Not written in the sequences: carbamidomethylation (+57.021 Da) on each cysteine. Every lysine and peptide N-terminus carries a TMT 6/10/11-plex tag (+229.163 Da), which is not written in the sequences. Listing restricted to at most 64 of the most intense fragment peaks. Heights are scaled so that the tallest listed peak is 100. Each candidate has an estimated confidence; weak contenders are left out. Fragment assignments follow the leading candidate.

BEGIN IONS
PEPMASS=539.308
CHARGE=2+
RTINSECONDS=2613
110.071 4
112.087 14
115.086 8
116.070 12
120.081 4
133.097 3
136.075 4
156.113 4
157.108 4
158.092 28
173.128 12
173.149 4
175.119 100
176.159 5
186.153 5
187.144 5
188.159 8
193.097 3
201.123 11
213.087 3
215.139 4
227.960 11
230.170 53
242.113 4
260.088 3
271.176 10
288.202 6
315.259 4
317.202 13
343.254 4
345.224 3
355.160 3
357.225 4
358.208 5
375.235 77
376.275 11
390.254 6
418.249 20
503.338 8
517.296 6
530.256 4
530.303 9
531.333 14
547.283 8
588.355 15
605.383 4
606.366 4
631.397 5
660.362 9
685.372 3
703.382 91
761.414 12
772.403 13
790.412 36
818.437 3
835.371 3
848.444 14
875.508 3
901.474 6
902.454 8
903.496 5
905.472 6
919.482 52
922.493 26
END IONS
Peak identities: 175.119 = y1 +R, 288.202 = y2 +L, 375.235 = y3 +S, 547.283 = y5 +GD, 660.362 = y6 +L, 761.414 = y7 +T, 317.202 = b1 +S, 418.249 = b2 +T, 531.333 = b3 +L, 588.355 = b4 +G, 703.382 = b5 +D, 790.412 = b6 +S, 903.496 = b7 +L, 157.108 = y1-H2O, 158.092 = y1-NH3, 271.176 = y2-NH3, 357.225 = y3-H2O, 358.208 = y3-NH3, 530.256 = y5-NH3, 685.372 = b5-H2O, 772.403 = b6-H2O, 390.254 = a2, 503.338 = a3, 875.508 = a7, 530.303 = precursor-H2O++, 173.128 = internal SL-CO, 187.144 = internal TL-CO, 201.123 = internal SL, 215.139 = internal TL, 260.088 = internal GDS, 112.087 = Imm-R-NH3, 230.170 = intact tag
Putative peptide: STLGDSLR 99%
Modifications: only the fixed ones
Molecular formula: C42[13C]4H81N12[15N]O16
Share of listed intensity explained: 71%
Bonds covered: 7 of 7
From protein: Rootletin, isoform D (Root, Q9VCD1)
Protein's organism: Drosophila melanogaster
Measured neutral mass: 1076.601 Da

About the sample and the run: Species of origin: Drosophila melanogaster. Sample details: material: embryos; time: 18-24 h after egg laying; extract: anti-HA immunoprecipitation; mixed conditions: BRWD3-HA IP and Oregon-R control IP, 3 replicates each. Peptides were generated by digestion with trypsin. Instrument and fragmentation method: Orbitrap Fusion, HCD.